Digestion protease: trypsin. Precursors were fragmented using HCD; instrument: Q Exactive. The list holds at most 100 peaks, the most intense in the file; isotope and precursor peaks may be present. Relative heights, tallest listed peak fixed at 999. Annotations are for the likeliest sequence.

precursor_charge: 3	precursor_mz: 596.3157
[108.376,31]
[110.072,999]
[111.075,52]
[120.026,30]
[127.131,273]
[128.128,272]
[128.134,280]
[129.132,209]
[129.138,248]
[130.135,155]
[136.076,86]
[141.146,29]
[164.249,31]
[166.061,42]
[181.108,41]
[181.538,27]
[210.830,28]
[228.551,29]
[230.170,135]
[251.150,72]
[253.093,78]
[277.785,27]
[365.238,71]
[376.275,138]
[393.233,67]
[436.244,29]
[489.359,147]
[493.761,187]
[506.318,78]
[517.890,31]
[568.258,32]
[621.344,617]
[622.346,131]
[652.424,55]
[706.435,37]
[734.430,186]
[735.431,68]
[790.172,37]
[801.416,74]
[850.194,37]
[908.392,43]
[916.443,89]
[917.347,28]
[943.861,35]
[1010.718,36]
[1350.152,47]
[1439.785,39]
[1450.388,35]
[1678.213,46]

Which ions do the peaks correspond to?
376.275: y1 +K(+229.16)
489.359: y2 +L
652.424: y3 +Y
801.416: y4 +C(+45.99)
916.443: y5 +D
393.233: b1 +(+229.16)-Y
506.318: b2 +L
621.344: b3 +D
734.430: b4 +L
436.244: b5^2 +H
493.761: b6^2 +D
568.258: b7^2 +C(+45.99)
365.238: a1
706.435: a4
251.150: int. LH
253.093: int. HD
110.072: H immonium
136.076: Y immonium
230.170: intact tag
127.131: reporter ion
128.128: reporter ion
128.134: reporter ion
129.132: reporter ion
129.138: reporter ion
130.135: reporter ion
111.075: H immonium+i
622.346: b3+i
735.431: b4+i

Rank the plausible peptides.
(+229.16)-YLDLHDC(+45.99)YLK(+229.16)
ID confidence: 99%